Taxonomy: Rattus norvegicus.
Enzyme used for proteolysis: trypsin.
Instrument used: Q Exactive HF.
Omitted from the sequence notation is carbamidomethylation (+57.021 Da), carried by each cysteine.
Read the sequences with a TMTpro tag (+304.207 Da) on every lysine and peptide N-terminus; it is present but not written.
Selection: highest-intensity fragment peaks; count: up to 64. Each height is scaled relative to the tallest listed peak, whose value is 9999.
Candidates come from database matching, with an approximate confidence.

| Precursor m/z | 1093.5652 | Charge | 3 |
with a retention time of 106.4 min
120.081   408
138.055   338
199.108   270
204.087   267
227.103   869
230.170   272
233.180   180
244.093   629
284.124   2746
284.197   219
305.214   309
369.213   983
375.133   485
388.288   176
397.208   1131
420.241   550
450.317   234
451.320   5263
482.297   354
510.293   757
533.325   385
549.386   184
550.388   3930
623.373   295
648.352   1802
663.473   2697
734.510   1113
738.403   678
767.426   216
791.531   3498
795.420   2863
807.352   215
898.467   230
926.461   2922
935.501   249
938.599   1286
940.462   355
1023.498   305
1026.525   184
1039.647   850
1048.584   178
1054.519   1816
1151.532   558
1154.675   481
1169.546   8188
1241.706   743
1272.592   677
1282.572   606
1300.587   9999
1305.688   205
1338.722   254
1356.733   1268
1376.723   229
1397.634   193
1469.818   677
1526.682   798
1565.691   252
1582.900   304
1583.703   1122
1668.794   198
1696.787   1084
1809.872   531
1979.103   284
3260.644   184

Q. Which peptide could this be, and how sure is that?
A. DLDFMQDMPEGLLLDSDTFGALVK
Confidence: very strong

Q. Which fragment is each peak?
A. 120.081 imm(F) | 199.108 internal PE-CO | 227.103 internal PE | 244.093 internal QD | 284.124 internal PEG | 284.197 internal GLL | 305.214 whole tag | 375.133 internal MQD | 397.208 internal PEGL | 420.241 b(1) | 451.320 y(1) | 510.293 internal PEGLL | 533.325 b(2) | 550.388 y(2) | 623.373 internal PEGLLL | 648.352 b(3) | 663.473 y(3) | 734.510 y(4) | 767.426 a(4) | 791.531 y(5) | 795.420 b(4) | 898.467 a(5) | 926.461 b(5) | 938.599 y(6) | 1026.525 a(6) | 1039.647 y(7) | 1054.519 b(6) | 1151.532 b(7)-H2O | 1154.675 y(8) | 1169.546 b(7) | 1241.706 y(9) | 1272.592 a(8) | 1282.572 b(8)-H2O | 1300.587 b(8) | 1338.722 y(10)-H2O | 1356.733 y(10) | 1397.634 b(9) | 1469.818 y(11) | 1526.682 b(10) | 1565.691 b(11)-H2O | 1582.900 y(12) | 1583.703 b(11) | 1668.794 a(12) | 1696.787 b(12) | 1809.872 b(13) | 1979.103 y(16)

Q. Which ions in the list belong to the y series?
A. y1, y2, y3, y4, y5, y6, y7, y8, y9, y10, y11, y12 and y16.